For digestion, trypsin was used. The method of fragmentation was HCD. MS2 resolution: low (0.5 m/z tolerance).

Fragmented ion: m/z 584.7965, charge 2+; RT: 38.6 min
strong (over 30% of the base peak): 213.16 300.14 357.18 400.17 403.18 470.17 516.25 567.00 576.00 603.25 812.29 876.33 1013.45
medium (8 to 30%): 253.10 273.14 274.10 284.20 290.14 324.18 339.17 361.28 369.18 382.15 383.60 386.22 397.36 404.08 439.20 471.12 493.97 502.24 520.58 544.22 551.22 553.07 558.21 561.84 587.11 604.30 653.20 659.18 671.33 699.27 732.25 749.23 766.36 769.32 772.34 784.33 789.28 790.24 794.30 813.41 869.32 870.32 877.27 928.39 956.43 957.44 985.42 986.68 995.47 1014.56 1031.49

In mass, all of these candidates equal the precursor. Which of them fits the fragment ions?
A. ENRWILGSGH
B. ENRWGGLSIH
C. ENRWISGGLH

A fits best. b and y ions matched to peaks: 12 for A, 5 for B and 7 for C.

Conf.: high
Matched peaks: {"213.16": "y2", "300.14": "y3", "357.18": "y4", "470.17": "y5", "769.32": "y7", "400.17": "b3", "699.27": "b5", "812.29": "b6", "869.32": "b7", "956.43": "b8", "1013.45": "b9", "382.15": "b3-H2O", "794.30": "b6-H2O", "995.47": "b9-H2O", "558.21": "a4", "671.33": "a5", "576.00": "prec-H2O(2+)", "813.41": "b6 13C", "957.44": "b8 13C", "1014.56": "b9 13C"}